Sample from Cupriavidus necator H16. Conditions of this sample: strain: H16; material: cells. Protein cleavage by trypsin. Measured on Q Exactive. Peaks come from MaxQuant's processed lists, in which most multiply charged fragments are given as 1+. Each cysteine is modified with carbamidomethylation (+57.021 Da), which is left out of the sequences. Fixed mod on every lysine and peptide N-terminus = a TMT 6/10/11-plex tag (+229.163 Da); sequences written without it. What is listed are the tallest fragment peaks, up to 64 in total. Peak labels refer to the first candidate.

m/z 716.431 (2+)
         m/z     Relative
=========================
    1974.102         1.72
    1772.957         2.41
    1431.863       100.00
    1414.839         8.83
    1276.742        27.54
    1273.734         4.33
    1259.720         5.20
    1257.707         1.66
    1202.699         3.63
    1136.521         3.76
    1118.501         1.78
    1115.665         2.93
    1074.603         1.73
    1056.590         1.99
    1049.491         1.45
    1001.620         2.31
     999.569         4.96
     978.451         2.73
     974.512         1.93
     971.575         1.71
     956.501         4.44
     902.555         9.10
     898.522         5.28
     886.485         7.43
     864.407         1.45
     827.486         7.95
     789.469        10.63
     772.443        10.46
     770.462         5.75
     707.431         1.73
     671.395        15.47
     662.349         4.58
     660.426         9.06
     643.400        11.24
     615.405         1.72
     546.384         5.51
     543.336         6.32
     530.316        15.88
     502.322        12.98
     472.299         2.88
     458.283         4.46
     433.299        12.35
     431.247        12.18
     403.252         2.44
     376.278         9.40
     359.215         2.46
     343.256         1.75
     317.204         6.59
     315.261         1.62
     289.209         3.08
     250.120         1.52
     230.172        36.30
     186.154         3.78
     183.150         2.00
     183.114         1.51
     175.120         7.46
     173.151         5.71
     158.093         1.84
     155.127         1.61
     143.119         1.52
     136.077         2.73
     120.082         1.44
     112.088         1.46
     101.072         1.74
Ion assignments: 230.172 is intact tag, 289.209 is a1, 317.204 is b1, 376.278 is y1, 403.252 is a2, 431.247 is b2, 433.299 is y2, 502.322 is a3, 530.316 is b3, 546.384 is y3, 615.405 is a4, 643.400 is b4, 660.426 is y4, 707.431 is precursor-H2O²⁺, 772.443 is b5, 789.469 is y5, 886.485 is b6, 902.555 is y6, 971.575 is a7, 999.569 is b7, 1001.620 is y7, 1056.590 is b8, 1115.665 is y8, 1431.863 is precursor
Rank 1: SNVIENLGK - 99%
Modifications: only the fixed ones
Formula: C57[13C]8H112N14[15N]2O19
Monoisotopic mass: 1430.8499 Da
From protein: Trigger factor (tig, Q0KBK5)